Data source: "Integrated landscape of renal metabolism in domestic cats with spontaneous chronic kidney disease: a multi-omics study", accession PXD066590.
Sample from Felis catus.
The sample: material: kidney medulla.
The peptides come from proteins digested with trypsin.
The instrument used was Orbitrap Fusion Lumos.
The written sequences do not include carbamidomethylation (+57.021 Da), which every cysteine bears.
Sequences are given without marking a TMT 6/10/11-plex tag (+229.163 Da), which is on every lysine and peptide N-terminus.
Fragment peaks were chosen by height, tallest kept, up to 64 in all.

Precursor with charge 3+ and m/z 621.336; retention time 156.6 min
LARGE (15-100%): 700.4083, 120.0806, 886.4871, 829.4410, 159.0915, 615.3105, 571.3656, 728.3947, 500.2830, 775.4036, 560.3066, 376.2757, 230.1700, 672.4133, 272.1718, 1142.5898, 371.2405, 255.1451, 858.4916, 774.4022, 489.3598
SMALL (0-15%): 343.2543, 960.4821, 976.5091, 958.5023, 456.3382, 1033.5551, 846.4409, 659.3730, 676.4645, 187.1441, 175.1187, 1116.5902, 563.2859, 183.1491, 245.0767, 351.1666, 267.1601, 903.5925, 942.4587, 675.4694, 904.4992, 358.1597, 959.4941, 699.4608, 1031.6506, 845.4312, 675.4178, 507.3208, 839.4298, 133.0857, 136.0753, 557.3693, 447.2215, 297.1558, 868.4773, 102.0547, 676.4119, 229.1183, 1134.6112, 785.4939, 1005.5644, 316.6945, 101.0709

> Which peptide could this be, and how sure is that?
LLDEWFTLDEVPR (prob. 99%)

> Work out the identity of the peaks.
102.05 imm. E, 120.08 imm. F, 159.09 imm. W, 175.12 y1, 229.12 int LD, 230.17 tag ion, 245.08 int DE, 255.15 y2-NH3, 272.17 y2, 343.25 b1, 358.16 int LDE, 371.24 y3, 456.34 b2, 500.28 y4, 571.37 b3, 615.31 y5, 672.41 a4, 700.41 b4, 728.39 y6, 829.44 y7, 858.49 a5, 868.48 b5-H2O, 886.49 b5, 958.50 y8-H2O, 976.51 y8, 1005.56 a6, 1033.56 b6, 1116.59 b7-H2O, 1134.61 b7

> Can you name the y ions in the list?
y1, y2, y3, y4, y5, y6, y7 and y8.

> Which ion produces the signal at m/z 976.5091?
The peak at m/z 976.5091 belongs to y8, i.e. the last 8 residues (FTLDEVPR), charge 1+.